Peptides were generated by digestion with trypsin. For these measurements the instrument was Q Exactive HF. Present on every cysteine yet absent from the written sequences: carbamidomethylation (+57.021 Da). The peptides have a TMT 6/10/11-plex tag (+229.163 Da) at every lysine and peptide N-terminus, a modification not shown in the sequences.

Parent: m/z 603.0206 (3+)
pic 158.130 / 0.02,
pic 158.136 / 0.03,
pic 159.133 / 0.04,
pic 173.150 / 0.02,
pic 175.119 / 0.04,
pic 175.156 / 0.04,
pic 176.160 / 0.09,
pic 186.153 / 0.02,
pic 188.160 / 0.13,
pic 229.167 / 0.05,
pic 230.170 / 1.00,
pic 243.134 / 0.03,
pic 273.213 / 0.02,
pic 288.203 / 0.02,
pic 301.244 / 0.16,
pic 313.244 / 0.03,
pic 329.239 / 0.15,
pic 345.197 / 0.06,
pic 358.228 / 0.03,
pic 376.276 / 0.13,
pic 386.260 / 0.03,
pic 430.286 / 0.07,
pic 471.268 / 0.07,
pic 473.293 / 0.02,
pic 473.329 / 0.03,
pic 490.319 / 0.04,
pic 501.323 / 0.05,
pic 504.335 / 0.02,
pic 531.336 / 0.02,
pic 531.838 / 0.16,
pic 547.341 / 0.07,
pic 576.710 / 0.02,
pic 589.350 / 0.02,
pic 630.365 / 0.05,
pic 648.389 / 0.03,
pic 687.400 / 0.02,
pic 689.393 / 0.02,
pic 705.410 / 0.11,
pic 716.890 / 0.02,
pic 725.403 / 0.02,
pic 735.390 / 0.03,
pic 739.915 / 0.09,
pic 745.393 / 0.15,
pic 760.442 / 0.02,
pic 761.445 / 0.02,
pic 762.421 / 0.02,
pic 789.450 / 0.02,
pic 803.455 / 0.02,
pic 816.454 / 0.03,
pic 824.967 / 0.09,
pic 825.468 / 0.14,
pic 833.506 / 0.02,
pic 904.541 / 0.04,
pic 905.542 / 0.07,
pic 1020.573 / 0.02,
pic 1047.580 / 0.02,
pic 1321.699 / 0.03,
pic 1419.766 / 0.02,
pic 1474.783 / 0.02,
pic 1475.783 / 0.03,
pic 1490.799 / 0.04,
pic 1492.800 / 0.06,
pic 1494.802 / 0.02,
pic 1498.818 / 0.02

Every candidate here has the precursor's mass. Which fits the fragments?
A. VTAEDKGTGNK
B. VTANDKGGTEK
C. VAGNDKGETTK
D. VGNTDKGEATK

It's A: VTAEDKGTGNK.

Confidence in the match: 0.99
Assignments: 230.17 [whole tag], 301.24 [a_1], 329.24 [b_1], 376.28 [y_1], 430.29 [b_2], 473.29 [y_2-NH3], 473.33 [a_3], 490.32 [y_2], 501.32 [b_3], 531.84 [y_6(2+)], 547.34 [y_3], 589.35 [y_7(2+)], 630.37 [b_4], 648.39 [y_4], 687.40 [y_5-H2O], 689.39 [y_9(2+)], 705.41 [y_5], 739.92 [y_10(2+)], 745.39 [b_5]